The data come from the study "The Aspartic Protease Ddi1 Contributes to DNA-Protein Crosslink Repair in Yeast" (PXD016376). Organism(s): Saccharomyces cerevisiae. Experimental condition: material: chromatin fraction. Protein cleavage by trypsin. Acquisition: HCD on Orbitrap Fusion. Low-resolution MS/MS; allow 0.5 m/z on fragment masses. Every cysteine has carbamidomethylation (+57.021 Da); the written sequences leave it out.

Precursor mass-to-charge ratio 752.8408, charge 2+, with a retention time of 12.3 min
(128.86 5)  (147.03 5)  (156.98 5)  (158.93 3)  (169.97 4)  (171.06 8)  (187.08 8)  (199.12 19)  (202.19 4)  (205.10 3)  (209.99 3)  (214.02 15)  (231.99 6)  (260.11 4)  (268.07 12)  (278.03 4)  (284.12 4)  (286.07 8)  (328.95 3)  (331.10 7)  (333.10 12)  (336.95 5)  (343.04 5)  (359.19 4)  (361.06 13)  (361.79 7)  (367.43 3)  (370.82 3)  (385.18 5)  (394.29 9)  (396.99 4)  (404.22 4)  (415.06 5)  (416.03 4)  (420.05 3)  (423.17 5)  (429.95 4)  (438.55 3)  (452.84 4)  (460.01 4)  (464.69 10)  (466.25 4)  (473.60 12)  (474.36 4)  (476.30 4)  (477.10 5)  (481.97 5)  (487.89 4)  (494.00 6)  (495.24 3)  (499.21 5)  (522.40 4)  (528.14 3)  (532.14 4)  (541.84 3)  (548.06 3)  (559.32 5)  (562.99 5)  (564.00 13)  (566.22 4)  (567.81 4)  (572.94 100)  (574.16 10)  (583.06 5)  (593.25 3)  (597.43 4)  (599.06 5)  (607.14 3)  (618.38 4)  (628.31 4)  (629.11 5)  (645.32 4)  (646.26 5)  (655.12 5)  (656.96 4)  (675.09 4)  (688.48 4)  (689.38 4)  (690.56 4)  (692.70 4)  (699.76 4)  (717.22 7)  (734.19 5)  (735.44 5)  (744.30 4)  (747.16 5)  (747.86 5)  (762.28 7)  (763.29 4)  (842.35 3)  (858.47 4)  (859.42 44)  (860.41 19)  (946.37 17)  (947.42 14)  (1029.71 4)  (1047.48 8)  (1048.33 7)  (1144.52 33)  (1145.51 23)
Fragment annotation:
286.07 → y2 +TR[Label:13C(6)15N(4)]
762.28 → y7
859.42 → y8 +P
946.37 → y9 +S
473.60 → y9^2+
1047.48 → y10 +T
1144.52 → y11 +P
572.94 → y11^2+
231.99 → b3 +SSG
361.06 → b4 +E
646.26 → b7 +PTS
268.07 → y2-18
842.35 → y8-17
464.69 → y9-18^2+
156.98 → b2-18
214.02 → b3-18
343.04 → b4-18
147.03 → a2
333.10 → a4
763.29 → y7 isotope
860.41 → y8 isotope
1145.51 → y11 isotope
Best hit: SSGEPTSPSTSSNTR[Label:13C(6)15N(4)] - confident
Theoretical neutral mass: 1503.6677 Da; Bond coverage: 7 of 14; Protein match: Heterogeneous nuclear rnp K-like protein 2 (HEK2, P38199); Location: 246-260; Species: Saccharomyces cerevisiae; Observed mass: 1503.667 Da; Stretches of unproven order: S1-G3, S9-N13, T14-R15